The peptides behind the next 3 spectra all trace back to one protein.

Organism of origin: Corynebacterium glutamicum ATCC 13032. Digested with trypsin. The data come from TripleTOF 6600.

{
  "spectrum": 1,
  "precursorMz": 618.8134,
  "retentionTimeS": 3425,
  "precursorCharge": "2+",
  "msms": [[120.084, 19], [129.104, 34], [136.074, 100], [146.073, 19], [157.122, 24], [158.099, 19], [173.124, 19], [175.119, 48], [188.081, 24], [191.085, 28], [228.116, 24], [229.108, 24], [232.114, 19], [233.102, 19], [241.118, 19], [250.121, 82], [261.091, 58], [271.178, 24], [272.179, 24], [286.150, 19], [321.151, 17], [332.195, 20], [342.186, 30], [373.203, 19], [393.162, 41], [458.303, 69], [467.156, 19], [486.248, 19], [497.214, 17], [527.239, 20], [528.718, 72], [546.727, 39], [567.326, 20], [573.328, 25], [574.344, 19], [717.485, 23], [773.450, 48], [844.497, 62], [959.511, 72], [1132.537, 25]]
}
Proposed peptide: NYDASIDVAIR (firm, 99%)
Labelled peaks: imm Y (136.074); y1 (175.119); a2 (250.121); b2-17 (261.091); y2-17 (271.178); y4 (458.303); y5 (573.328); y7 (773.450); y8 (844.497); y9 (959.511)

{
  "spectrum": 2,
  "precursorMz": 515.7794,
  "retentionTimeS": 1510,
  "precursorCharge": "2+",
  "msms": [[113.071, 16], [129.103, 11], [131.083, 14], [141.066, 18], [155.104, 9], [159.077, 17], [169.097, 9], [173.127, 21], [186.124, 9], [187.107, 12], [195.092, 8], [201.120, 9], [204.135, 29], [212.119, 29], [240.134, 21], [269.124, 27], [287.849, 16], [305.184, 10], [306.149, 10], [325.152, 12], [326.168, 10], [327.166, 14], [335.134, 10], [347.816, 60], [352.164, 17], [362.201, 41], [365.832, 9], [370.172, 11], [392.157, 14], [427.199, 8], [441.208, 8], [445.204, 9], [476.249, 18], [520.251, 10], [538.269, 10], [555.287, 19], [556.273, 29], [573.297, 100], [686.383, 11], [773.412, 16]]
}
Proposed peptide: GTVSLPNGTGK (firm, 99%)
Labelled peaks: y1-18 (129.103); a2 (131.083); b2-18 (141.066); b2 (159.077); y2-18 (186.124); y2-17 (187.107); y2 (204.135); b3-18 (240.134); int. PNG (269.124); y3 (305.184); b4-18 (327.166); y4 (362.201); int. PNGT (370.172); y5 (476.249); y6-18 (555.287); y6-17 (556.273); y6 (573.297); y7 (686.383); y8 (773.412)

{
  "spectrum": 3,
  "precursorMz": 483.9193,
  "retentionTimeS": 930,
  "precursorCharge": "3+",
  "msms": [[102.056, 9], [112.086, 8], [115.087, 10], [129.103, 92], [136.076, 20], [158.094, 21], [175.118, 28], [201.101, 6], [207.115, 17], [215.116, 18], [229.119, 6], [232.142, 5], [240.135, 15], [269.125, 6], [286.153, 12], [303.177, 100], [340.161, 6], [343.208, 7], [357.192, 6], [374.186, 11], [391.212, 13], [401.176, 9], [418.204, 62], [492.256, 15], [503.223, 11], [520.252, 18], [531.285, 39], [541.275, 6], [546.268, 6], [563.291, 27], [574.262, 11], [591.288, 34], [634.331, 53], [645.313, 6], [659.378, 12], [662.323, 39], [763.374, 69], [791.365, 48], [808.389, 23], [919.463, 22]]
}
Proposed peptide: AYREAAEKIDAGR (firm, 99%)
Labelled peaks: imm E (102.056); imm R-17 (112.086); imm Y (136.076); y1-17 (158.094); y1 (175.118); a2 (207.115); y2-17 (215.116); int. ID (229.119); y2 (232.142); y3-17 (286.153); y3 (303.177); b3-17 (374.186); b3 (391.212); y4-17 (401.176); y4 (418.204); a4 (492.256); b4-17 (503.223); b4 (520.252); y5 (531.285); a5 (563.291); b5-17 (574.262); b5 (591.288); a6 (634.331); y6 (659.378); b6 (662.323); a7 (763.374); b7 (791.365); b8 (919.463)

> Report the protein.
Large ribosomal subunit protein uL1 (rplA, Q9LAK5).

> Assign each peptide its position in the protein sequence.
AYREAAEKIDAGR (7-19), NYDASIDVAIR (37-47), GTVSLPNGTGK (61-71).

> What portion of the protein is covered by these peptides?
Coverage = 35/236 residues = 15%.